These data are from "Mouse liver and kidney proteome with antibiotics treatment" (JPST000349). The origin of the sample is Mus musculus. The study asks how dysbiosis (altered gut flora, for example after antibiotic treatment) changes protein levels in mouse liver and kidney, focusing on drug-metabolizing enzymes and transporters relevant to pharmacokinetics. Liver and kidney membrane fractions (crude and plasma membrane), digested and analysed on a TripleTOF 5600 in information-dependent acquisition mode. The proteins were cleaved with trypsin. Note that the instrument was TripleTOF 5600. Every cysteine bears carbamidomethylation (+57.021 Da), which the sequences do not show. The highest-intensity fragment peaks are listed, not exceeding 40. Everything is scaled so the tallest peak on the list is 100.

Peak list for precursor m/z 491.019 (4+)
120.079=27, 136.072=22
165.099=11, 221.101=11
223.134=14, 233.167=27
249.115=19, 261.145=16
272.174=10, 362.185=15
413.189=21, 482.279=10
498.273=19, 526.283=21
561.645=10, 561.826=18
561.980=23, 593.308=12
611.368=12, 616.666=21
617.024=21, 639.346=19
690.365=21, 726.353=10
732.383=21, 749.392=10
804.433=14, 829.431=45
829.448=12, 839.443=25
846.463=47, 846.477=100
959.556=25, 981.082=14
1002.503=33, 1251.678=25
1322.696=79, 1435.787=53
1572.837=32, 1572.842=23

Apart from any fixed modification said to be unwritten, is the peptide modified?
None to report.

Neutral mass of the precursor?
Take the m/z, subtract 1.00728, multiply what remains by 4, and you get 1960.047 Da.

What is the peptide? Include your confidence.
#1 LFQHIAEYLPSYARPR (confidence 99%)

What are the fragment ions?
y2 = 272.174, y6 = 749.392, y7 = 846.463, y8 = 959.556, y10 = 1251.678, y11 = 1322.696, y12 = 1435.787, y13 = 1572.837, y15+++ = 616.666, b4 = 526.283, b7 = 839.443, b8 = 1002.503, y4-NH3 = 482.279, y6-NH3 = 732.383, y7-NH3 = 829.431, a2 = 233.167, imm(F) = 120.079

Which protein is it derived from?
Long-chain fatty acid transport protein 2 (Slc27a2, O35488), residues 542 to 557.

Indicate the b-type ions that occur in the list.
b4, b7 and b8.

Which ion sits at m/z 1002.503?
You are looking at b8 at m/z 1002.503, which corresponds to the first 8 residues (LFQHIAEY), charge 1+.